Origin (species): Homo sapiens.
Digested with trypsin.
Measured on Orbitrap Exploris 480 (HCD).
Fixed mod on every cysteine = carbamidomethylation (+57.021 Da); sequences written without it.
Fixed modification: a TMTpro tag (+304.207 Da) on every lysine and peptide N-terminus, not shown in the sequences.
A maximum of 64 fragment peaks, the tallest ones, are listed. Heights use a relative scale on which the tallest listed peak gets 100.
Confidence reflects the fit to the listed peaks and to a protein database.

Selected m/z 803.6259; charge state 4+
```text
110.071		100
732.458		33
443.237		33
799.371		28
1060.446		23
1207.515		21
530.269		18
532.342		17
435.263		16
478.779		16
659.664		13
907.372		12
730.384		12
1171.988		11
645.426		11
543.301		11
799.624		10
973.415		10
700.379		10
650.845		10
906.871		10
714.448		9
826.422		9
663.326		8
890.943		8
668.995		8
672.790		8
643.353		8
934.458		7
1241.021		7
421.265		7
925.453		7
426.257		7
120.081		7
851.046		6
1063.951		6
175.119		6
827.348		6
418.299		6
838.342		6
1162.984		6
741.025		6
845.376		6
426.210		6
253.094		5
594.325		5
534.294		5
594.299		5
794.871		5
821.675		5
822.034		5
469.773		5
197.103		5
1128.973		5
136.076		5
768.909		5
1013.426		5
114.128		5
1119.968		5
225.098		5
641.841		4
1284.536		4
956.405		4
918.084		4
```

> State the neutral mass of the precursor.
3210.474 Da. Working: subtract the proton mass 1.00728 from the m/z, then multiply by 4.

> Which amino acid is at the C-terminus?
R, arginine.

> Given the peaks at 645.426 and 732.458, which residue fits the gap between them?
The residue matching the gap of 87.032 is serine (S), residue mass 87.032.

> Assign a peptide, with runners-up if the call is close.
LNLSHSETNVHDESHFSY(ph)SLSPGNR
Chance of being right: 0.99

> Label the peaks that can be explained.
- 110.07: immonium H
- 120.08: immonium F
- 136.08: immonium Y
- 175.12: y1
- 197.10: internal-SH-CO
- 225.10: internal-SH
- 253.09: internal-HD
- 418.30: b1
- 426.21: y4-NH3
- 426.26: b5-H2O^2+
- 435.26: b5^2+
- 443.24: y4
- 469.77: b6-H2O^2+
- 478.78: b6^2+
- 530.27: y5
- 532.34: b2
- 534.29: b7-H2O^2+
- 543.30: b7^2+
- 594.30: b13^3+
- 641.84: b9-H2O^2+
- 643.35: y6
- 645.43: b3
- 650.85: b9^2+
- 669.00: b15^3+
- 672.79: y11^2+
- 700.38: b10^2+
- 714.45: b4-H2O
- 730.38: y7
- 732.46: b4
- 768.91: b11^2+
- 799.37: p-NH3^4+
- 799.62: p-NH3^4+ 13C
- 826.42: b12^2+
- 827.35: y21^3+
- 838.34: y14^2+
- 890.94: b13^2+
- 906.87: y15^2+
- 907.37: y15^2+ 13C
- 925.45: b14-H2O^2+
- 934.46: b14^2+
- 956.41: y16^2+
- 973.42: y8
- 1013.43: y17^2+
- 1060.45: y9
- 1063.95: y18^2+
- 1119.97: y19-NH3^2+
- 1162.98: y20-H2O^2+
- 1171.99: y20^2+
- 1207.52: y10

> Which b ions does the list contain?
b1, b2, b3, b4, b5, b6, b7, b9, b10, b11, b12, b13, b14 and b15.

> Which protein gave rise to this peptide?
Inactive tyrosine-protein kinase PRAG1 (PRAG1, Q86YV5), residues 847 to 871.

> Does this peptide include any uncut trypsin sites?
The peptide contains none.

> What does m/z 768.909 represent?
That's b11^2+ at m/z 768.909, in other words the first 11 residues (LNLSHSETNVH), charge 2+.